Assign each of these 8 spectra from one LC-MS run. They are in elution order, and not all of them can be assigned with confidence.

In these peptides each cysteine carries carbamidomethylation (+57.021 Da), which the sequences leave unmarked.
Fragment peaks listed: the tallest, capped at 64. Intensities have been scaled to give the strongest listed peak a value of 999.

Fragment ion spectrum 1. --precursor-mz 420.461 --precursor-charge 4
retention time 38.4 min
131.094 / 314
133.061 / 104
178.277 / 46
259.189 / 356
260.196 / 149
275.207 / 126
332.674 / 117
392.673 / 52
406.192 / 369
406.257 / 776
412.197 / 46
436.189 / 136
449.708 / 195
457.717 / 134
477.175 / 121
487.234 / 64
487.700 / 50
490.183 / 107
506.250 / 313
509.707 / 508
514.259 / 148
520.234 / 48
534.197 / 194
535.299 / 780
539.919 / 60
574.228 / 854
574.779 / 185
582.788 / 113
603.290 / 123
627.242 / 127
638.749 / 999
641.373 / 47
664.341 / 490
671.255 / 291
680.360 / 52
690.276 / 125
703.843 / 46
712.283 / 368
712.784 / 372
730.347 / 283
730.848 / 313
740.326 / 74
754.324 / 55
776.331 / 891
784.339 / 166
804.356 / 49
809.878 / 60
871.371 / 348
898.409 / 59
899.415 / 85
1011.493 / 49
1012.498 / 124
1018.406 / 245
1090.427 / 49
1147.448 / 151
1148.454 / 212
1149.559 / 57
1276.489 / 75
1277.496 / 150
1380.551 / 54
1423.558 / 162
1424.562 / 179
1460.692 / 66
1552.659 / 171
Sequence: M[+15.9949]HPSLSHSEALASPAK (tentative)
Peaks accounted for: z1 (131.09); c9++ (520.23); z7 (641.37); c7++ (412.20)

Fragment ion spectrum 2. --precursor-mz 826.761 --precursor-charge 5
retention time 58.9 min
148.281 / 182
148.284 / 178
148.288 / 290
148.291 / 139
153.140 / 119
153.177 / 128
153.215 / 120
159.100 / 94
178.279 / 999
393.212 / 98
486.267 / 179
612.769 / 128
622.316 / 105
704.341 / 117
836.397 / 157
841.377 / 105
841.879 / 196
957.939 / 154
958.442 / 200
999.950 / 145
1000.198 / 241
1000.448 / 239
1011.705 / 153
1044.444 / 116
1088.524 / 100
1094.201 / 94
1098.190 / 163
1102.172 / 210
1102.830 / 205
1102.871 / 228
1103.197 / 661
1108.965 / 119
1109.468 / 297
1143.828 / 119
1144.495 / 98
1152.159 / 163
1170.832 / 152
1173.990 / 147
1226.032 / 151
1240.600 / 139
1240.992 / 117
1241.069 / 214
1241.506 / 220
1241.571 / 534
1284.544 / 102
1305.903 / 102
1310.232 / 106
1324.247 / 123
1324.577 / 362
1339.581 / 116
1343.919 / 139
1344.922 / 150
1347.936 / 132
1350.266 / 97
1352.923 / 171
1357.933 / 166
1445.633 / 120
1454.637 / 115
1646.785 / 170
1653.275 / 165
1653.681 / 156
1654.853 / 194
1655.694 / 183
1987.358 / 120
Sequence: SGGPLGM[+15.9949]AEEQDRRPGNEEM[+15.9949]VCDLQTQECQGQTHPR (fairly confident)
Peaks accounted for: z18++ M+1 (1109.47); c18++ M+1 (958.44); z14++ M+1 (841.88); c6 (486.27); c16++ (836.40); c18++ (957.94); z10++ (612.77); z18++ (1108.97); c8 (704.34); z17++ (1044.44); c24++ (1339.58); z12+H (1454.64); z14++ (841.38); z5 (622.32); z3 (393.21); z1 (159.10)

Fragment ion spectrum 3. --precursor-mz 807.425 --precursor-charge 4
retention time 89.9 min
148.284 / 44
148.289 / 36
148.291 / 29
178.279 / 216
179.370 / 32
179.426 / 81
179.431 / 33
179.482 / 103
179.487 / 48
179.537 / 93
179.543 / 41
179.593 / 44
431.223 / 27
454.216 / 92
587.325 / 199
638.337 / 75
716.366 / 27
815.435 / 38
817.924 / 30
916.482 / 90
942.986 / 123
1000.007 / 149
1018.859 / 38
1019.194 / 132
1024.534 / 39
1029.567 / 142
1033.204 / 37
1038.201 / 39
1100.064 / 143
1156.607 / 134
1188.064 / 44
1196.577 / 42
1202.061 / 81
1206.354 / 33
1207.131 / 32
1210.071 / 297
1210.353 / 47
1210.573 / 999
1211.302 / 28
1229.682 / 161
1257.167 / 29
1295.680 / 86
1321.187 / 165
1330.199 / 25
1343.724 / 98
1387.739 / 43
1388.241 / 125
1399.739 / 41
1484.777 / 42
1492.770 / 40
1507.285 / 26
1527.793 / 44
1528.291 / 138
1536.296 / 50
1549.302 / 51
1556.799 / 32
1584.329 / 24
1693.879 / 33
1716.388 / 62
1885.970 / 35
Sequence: VGAGEREVTLTVNGPPIISSTQTQHALHGEK (fairly confident)
Peaks accounted for: c6 (587.33); z25++ (1321.19); c12 (1229.68); z19++ (1000.01); z21++ (1100.06); c10 (1029.57); z29++ M+1 (1528.29); z22++ (1156.61); z29+++ M+1 (1019.19); c27++ M+1 (1388.24); z18++ (942.99); c13 (1343.72); z4 (454.22); c9 (916.48); c25++ (1295.68); z6 (638.34); c30++ (1549.30); z29++ (1527.79); c27++ (1387.74); c29++ (1484.78); c14-H (1399.74); z29+++ (1018.86); c8 (815.44); c30+++ (1033.20); z18+H (1885.97); z23++ (1207.13); c5 (431.22); c7 (716.37)

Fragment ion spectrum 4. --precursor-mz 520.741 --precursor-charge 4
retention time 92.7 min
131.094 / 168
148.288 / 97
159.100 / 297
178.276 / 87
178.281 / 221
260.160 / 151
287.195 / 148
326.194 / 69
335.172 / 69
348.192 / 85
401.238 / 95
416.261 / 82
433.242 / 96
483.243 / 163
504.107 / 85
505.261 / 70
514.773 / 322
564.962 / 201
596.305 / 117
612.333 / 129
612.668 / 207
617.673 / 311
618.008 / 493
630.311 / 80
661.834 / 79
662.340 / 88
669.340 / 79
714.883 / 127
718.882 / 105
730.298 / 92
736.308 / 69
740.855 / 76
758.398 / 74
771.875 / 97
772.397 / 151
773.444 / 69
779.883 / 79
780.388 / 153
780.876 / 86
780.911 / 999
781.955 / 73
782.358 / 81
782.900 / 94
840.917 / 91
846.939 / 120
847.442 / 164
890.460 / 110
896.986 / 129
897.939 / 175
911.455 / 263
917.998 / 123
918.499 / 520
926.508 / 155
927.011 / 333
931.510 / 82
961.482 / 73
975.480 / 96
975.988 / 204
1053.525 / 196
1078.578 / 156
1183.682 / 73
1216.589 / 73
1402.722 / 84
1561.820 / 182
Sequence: ITLEHLGICCHEYCFK (tentative)
Peaks accounted for: z1 (131.09); z5 (730.30); c12++ (740.86)

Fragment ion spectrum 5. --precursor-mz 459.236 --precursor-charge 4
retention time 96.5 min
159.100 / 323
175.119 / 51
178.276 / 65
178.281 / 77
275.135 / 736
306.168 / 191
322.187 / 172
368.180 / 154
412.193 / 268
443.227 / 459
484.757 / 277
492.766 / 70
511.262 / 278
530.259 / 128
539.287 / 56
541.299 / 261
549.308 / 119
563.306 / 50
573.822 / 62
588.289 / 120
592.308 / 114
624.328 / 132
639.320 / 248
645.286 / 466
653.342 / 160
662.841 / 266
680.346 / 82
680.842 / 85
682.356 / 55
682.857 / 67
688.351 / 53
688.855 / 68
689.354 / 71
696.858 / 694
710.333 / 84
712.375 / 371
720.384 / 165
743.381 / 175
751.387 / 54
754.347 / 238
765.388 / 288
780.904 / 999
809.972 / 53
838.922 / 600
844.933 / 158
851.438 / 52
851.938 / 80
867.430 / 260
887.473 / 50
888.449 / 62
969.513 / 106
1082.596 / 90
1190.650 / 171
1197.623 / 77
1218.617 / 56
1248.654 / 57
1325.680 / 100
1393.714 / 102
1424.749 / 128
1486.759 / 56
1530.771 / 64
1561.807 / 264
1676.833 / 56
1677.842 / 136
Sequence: EGTALLGLPSPHDAWNR (leaning); alternatively EGATLLGLPSPHDAWNR (doubtful)
These differ by one swap of neighbours.
Peaks accounted for (first sequence): c16++ (838.92); z5 (645.29); z1 (159.10); c12 (1190.65); c13++ (653.34); z16++ (844.93); z4 (530.26); c14++ M+1 (689.35); c14++ (688.86); c16 (1676.83); y1 (175.12)

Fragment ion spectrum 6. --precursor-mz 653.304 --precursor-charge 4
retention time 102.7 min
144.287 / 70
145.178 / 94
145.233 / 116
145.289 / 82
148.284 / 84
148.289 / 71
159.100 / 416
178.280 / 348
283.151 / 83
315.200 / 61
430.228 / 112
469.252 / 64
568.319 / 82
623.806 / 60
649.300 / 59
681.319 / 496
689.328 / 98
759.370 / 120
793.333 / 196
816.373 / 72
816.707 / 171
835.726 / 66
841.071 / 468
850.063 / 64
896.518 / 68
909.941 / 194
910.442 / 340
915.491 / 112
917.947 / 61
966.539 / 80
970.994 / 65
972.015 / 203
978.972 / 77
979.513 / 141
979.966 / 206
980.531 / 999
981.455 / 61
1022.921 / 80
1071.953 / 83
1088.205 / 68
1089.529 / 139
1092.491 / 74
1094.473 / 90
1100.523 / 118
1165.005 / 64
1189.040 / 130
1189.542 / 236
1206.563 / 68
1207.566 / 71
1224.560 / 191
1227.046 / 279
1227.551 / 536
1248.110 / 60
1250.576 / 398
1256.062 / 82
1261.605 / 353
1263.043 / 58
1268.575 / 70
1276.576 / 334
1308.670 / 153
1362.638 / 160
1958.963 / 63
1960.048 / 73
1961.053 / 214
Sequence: FASCFYGPFRDAAQSSPAFGDRR (fairly confident)
Peaks accounted for: c22++ M+1 (1227.55); z13++ (681.32); z1 (159.10); c10 (1250.58); z17++ M+1 (910.44); c22++ (1227.05); c6 (793.33); z17++ (909.94); z22+++ M+1 (816.71); z13+H (1362.64); z14++ (759.37); z3 (430.23); c9 (1094.47); z22+++ (816.37); z2 (315.20); z12++ (623.81)

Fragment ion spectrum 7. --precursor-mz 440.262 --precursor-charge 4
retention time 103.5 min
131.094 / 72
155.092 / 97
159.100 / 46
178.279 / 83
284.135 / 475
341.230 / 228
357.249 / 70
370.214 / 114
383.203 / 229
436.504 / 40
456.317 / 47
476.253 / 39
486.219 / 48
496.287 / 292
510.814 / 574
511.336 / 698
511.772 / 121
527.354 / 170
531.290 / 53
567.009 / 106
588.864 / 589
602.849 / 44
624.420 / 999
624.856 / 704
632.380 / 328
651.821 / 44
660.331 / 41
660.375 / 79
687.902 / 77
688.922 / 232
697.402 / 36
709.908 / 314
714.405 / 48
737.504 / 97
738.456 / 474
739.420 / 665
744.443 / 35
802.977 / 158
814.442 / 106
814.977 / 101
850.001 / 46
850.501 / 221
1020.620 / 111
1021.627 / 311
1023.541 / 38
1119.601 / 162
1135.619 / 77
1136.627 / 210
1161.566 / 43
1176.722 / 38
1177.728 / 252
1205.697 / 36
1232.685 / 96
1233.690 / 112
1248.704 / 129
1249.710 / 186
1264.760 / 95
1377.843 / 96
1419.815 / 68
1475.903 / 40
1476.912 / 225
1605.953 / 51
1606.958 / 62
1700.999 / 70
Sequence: HEVLSRDPALLAVIPK (confident)
Peaks accounted for: z6 (624.42); c11++ (624.86); z5 (511.34); c6 (739.42); z11++ (588.86); z10++ (510.81); c2 (284.14); z14++ (738.46); z12++ (632.38); c13++ (709.91); z10+H (1021.63); c4 (496.29); z11+H (1177.73); z13++ (688.92); c3 (383.20); z3 (341.23); z14+H (1476.91); c11 M+1 (1249.71); y5 (527.35); z15++ (802.98); c11 (1248.70); c9++ (511.77); c6++ (370.21); z10 (1020.62); c15++ (814.98); z7 (737.50); c1 (155.09); z13+H (1377.84); z12+H (1264.76); c12++ (660.38); c10 (1135.62); z1 (131.09); y3 (357.25); z15+H M+1 (1606.96); z15+H (1605.95); y4 (456.32); z14 (1475.90); c8++ (476.25); z11 (1176.72)

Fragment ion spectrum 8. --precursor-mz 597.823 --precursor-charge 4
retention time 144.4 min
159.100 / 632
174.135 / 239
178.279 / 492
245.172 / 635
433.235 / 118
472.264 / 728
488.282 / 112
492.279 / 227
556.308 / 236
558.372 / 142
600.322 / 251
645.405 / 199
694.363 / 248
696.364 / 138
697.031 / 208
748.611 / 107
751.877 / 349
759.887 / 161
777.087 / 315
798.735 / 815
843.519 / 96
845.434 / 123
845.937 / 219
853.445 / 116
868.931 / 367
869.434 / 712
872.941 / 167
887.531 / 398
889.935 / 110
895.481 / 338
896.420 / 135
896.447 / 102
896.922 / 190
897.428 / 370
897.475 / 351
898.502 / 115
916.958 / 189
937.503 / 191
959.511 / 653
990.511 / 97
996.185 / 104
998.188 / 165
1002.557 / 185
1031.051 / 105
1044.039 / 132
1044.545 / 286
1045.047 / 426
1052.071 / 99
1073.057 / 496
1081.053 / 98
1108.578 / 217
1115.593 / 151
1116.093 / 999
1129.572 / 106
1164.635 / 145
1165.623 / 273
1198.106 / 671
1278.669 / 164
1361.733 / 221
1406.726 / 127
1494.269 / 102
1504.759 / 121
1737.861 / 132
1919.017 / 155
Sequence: RATIVSLEDFEQRLNQAIER (confident)
Peaks accounted for: c19++ (1116.09); z4 (472.26); c16++ (959.51); c2 (245.17); z1 (159.10); z18++ (1073.06); c8 (887.53); z12++ (751.88); c15++ (895.48); z5 (600.32); z11++ (694.36); c1 (174.14); z9++ (556.31); z8++ (492.28); z19++ (1108.58); c6 (645.41); c9 (1002.56); z14++ (872.94); c11 (1278.67); c5 (558.37); c12 (1406.73); y4 (488.28)

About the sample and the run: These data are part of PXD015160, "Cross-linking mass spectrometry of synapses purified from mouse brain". Organism(s): Mus musculus. Cross-linking mass spectrometry of mouse hippocampal synaptosomes cross-linked with DSSO to map synaptic protein complexes. Three biologically independent replicates were analysed, each fractionated by strong cation exchange. Sample details: material: hippocampal synaptosomes; treatment: DSSO cross-linking. Digestion protease: trypsin. Recorded with ETD fragmentation (instrument: LTQ Orbitrap).